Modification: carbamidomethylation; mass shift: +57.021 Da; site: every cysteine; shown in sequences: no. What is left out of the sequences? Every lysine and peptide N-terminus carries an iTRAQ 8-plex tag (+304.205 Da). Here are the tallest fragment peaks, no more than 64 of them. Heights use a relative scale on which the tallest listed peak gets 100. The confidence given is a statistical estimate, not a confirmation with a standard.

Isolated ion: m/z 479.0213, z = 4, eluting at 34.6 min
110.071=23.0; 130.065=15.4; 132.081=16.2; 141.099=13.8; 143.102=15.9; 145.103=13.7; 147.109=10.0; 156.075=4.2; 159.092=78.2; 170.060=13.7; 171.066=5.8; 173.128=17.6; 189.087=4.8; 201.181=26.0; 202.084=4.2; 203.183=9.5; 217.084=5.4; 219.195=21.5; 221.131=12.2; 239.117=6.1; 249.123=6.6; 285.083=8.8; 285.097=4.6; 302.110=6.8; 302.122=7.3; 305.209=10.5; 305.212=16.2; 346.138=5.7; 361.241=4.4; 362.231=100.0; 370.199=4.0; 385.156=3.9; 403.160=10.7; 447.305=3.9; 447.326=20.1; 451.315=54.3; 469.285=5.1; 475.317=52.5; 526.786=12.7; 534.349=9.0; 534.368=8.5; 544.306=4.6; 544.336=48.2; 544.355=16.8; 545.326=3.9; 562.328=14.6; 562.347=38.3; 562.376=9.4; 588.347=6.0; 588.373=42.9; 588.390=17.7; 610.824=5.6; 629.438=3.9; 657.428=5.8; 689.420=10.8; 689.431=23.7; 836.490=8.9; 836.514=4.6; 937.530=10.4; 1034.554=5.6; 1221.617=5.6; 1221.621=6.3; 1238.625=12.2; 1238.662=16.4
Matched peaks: 451.315 (y1); 588.373 (y2); 689.420 (y3); 836.490 (y4); 937.530 (y5); 526.786 (y6++); 1238.625 (y7); 362.231 (b1); 475.317 (b2); 562.347 (b3); 1034.554 (y6-H2O); 1221.621 (y7-NH3); 610.824 (y7-H2O++); 544.336 (b3-H2O); 657.428 (b4-H2O); 447.326 (a2); 534.349 (a3); 249.123 (internal-TF); 302.110 (internal-WD); 403.160 (internal-WDT); 110.071 (H immonium); 159.092 (W immonium); 305.212 (intact tag)
Candidate: GLSIWDTFTHK 0.99
Formula: C75[13C]14H137N21[15N]2O23; Theoretical neutral mass: 1912.0668 Da; Precursor error: -5.6 ppm; Cleavages seen: 10 of 10; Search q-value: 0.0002; Neutral mass: 1912.056 Da; Stretches of unproven order: none

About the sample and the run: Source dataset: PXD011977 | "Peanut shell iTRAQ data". The sample derives from Arachis hypogaea. Conditions of this sample: run type: fraction series; material: shell; extract: high-pH reversed-phase peptide fraction; itraq channels: mixed treatment conditions. Enzyme used for proteolysis: trypsin. The data come from TripleTOF 5600.